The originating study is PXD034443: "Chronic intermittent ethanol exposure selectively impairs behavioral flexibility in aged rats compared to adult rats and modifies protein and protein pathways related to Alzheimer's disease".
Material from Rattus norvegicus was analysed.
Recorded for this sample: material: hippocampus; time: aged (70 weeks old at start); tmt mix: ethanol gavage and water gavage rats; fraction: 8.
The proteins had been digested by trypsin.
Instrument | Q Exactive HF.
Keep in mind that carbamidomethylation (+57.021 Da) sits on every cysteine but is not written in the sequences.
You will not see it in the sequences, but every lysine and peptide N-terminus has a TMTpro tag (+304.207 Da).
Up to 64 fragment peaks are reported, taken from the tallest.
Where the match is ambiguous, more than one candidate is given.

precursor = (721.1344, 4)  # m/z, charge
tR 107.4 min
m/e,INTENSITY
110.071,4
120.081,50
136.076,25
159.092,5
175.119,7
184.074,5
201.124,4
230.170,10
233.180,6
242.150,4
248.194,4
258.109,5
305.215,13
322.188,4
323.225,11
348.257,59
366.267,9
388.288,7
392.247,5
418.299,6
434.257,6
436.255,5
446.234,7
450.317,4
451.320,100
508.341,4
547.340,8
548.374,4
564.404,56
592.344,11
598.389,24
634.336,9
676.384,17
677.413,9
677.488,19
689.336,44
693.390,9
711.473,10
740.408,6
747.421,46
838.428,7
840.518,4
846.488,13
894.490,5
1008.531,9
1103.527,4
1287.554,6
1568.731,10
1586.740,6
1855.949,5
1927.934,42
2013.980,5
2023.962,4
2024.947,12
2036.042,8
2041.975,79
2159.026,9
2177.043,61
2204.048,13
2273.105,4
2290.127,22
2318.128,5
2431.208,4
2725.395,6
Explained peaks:
| m/z | ion |
|---|---|
| 451.320 | y1 +K |
| 564.404 | y2 +I |
| 677.488 | y3 +L |
| 2036.042 | y14 |
| 434.257 | b1 +E |
| 547.340 | b2 +L |
| 676.384 | b3 +E |
| 747.421 | b4 +A |
| 846.488 | b5 +V |
| 1287.554 | b8 +CQD[Cation:Ca] |
| 1586.740 | b11 +VLS |
| 1927.934 | b14 +LLD |
| 2041.975 | b15 +N |
| 2318.128 | b17 +YL |
| 2431.208 | b18 +I |
| 1568.731 | b11-H2O |
| 2023.962 | b15-H2O |
| 2024.947 | b15-NH3 |
| 2013.980 | a15 |
| 2290.127 | a17 |
| 201.124 | internal LS |
| 136.076 | imm. Y |
| 305.215 | tag ion |
Best match: ELEAVCQDVLSLLDNYLIK with a calcium ion in place of two protons (+37.947 Da); the site is not settled (90%)
Species: Rattus norvegicus; Observed mass: 2880.508 Da